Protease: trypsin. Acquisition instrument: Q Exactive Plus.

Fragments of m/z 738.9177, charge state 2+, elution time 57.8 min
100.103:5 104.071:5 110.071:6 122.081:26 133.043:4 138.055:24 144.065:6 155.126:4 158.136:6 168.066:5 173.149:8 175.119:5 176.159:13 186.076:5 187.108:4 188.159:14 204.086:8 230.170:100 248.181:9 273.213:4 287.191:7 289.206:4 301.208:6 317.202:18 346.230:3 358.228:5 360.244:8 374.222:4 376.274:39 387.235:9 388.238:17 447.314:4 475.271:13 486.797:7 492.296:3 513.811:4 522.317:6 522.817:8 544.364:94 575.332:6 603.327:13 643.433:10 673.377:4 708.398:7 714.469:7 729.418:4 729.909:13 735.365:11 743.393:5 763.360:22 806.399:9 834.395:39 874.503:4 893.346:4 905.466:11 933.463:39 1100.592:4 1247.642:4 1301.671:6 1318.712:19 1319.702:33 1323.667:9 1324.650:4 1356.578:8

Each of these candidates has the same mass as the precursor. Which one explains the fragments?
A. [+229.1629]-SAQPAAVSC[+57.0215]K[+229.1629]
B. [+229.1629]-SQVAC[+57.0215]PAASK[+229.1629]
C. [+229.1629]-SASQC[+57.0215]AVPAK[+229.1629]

C - [+229.1629]-SASQC[+57.0215]AVPAK[+229.1629]. The counts of b and y ions that match are 3 for A, 2 for B and 13 for C.

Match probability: 99%
Annotation: 133.043 (C(cam) immonium) | 230.170 (cleaved tag) | 289.206 (a1) | 317.202 (b1) | 360.244 (a2) | 376.274 (y1) | 388.238 (b2) | 447.314 (y2) | 475.271 (b3) | 544.364 (y3) | 575.332 (a4) | 603.327 (b4) | 643.433 (y4) | 714.469 (y5) | 729.909 (prec-H2O++) | 735.365 (a5) | 763.360 (b5) | 806.399 (a6) | 834.395 (b6) | 874.503 (y6) | 905.466 (a7) | 933.463 (b7)